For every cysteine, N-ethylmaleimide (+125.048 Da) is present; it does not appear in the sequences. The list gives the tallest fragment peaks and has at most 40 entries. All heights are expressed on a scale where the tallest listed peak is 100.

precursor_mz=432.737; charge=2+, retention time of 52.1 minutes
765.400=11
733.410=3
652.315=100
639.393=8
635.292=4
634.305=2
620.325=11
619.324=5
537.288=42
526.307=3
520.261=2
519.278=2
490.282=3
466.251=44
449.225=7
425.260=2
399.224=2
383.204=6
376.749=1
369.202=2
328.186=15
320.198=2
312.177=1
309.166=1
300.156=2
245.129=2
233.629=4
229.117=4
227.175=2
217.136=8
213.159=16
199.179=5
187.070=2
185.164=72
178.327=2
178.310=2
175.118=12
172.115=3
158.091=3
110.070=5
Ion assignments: 652.315: y6; 185.164: a2; 466.251: y4; 537.288: y5; 213.159: b2; 328.186: b3; 175.118: y1; 765.400: y7; 449.225: y4-NH3; 383.204: y7++; 110.070: immonium H; 229.117: internal ID; 233.629: y4++; 635.292: y6-NH3; 158.091: y1-NH3; 520.261: y5-NH3; 300.156: internal IDA; 634.305: y6-H2O; 399.224: b4; 369.202: y3; 187.070: internal DA; 312.177: y2
Likeliest peptide: VIDAPGHR (confidence 99%)
PTMs: none | Molecular formula: C37H61N13O11 | Explained intensity: 84% | Bonds covered: 7 of 7 | Precursor neutral mass: 863.459 Da | Residues whose order the peaks leave open: none

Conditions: Species listed for the study: Yarrowia lipolytica and Rhodotorula toruloides. Recorded for this sample: strain: IFO0880; material: cells; method: label-free data-dependent acquisition, Orbitrap Fusion Lumos. The peptides result from digestion with trypsin. Precursor fragmentation: HCD.